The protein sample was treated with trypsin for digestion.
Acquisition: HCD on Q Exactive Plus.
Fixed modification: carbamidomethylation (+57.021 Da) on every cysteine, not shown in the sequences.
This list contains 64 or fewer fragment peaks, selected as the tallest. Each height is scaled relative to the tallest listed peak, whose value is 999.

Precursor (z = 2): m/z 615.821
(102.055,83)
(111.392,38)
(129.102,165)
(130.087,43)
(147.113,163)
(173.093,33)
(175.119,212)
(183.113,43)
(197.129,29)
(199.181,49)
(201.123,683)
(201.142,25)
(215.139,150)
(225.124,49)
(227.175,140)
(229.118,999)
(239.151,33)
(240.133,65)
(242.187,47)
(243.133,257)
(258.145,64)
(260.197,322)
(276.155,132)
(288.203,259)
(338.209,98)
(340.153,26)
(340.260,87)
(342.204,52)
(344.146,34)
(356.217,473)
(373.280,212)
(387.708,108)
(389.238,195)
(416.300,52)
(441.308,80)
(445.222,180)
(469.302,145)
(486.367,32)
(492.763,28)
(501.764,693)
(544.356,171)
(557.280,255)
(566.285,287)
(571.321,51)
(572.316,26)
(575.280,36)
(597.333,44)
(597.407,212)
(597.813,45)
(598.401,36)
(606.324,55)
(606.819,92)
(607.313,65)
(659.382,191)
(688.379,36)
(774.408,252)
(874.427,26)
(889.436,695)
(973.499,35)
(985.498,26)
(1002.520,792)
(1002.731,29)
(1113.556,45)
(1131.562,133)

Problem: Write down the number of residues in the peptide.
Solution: 10 residues in total.

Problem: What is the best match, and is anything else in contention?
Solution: VEIDDDQKLR [high]

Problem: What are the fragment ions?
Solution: [(102.055, "immonium E"), (175.119, "y1"), (201.123, "a2"), (215.139, "int EI-CO"), (225.124, "int EI-H2O"), (229.118, "b2"), (242.187, "int KL"), (243.133, "int EI"), (288.203, "y2"), (342.204, "b3"), (344.146, "int IDD"), (387.708, "y6++"), (416.300, "y3"), (445.222, "y7++"), (492.763, "y8-H2O++"), (501.764, "y8++"), (544.356, "y4"), (557.280, "y9-H2O++"), (566.285, "y9++"), (606.819, "p-H2O++"), (659.382, "y5"), (774.408, "y6"), (889.436, "y7"), (985.498, "y8-NH3"), (1002.520, "y8"), (1113.556, "y9-H2O"), (1131.562, "y9")]

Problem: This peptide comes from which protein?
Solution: 40S ribosomal protein S6 (AXG93_4316s1390, A0A176VUQ7), residues 50 to 59; number of other genes with the same peptide: 3.

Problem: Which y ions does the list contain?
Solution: y1, y2, y3, y4, y5, y6, y7, y8 and y9.

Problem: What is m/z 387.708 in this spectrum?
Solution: Identity of m/z 387.708: y6++ - the last 6 residues (DDQKLR), charge 2+.

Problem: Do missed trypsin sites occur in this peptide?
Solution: 1, located after K8.